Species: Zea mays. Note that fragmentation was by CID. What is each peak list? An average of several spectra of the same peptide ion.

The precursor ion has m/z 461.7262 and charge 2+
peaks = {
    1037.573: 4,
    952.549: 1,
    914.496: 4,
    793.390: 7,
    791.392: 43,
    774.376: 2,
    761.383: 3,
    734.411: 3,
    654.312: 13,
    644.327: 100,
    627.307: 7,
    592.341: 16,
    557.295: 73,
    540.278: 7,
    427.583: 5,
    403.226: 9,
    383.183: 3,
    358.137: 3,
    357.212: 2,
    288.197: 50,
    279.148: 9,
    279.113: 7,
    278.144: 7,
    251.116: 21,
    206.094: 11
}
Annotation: y2 +LR 288.197, y3 +N(+0.98) 403.226, y5 +PG 557.295, y5 2+ 279.148, y6 +S 644.327, y7 +F 791.392, b2 +MF 279.113, y5-NH3 540.278, y6-NH3 627.307, y7-NH3 774.376, a2 251.116, internal PGN(+0.98)L 383.183
Leading candidate: MFSPGN(+0.98)LR, confident, 99%
Modified residues: deamidation on N6; Theoretical neutral mass: 921.4378 Da; Share of listed intensity explained: 80%; Order not fixed by the main ion series: P4-G5, L7-R8